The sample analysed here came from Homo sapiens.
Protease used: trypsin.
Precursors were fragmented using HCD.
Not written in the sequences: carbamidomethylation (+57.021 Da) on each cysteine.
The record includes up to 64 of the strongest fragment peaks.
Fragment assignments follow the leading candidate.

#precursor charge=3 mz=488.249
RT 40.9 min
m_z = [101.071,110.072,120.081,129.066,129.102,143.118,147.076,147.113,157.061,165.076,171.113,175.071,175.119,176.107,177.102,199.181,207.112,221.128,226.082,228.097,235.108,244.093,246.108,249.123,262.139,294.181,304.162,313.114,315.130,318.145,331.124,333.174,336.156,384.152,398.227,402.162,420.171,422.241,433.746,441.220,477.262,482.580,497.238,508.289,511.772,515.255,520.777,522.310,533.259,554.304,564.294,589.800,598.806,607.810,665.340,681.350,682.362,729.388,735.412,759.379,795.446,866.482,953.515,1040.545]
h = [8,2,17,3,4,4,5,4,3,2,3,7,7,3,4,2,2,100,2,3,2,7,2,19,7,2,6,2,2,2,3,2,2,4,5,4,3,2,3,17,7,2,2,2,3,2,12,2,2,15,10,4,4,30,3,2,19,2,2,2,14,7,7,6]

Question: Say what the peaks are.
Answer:
immonium Q 101.07
immonium H 110.07
immonium F 120.08
internal-SS-28 147.08
internal-SS-18 157.06
internal-SS 175.07
y1 175.12
internal-FS-28 207.11
a2 221.13
internal-SSA-18 228.10
internal-FS 235.11
internal-SSA 246.11
b2 249.12
y2 304.16
b3-18 318.15
y5-17(2+) 333.17
b3 336.16
y6(2+) 398.23
y7(2+) 433.75
y3 441.22
y8(2+) 477.26
y9-18(2+) 511.77
y9(2+) 520.78
y4 554.30
y10(2+) 564.29
y11-18(2+) 598.81
y11(2+) 607.81
y5-17 665.34
y12(2+) 681.35
y5 682.36
y6 795.45
y7 866.48
y8 953.52
y9 1040.55

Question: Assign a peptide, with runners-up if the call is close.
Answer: TFSSSSALQIHER
P(correct): 99%
Other contenders: none in contention

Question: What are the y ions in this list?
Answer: y1, y2, y3, y4, y5, y6, y7, y8, y9, y10, y11 and y12.

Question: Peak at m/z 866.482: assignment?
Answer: Assignment for m/z 866.482: y7, i.e. the last 7 residues (ALQIHER), charge 1+.

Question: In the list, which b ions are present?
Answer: b2 and b3.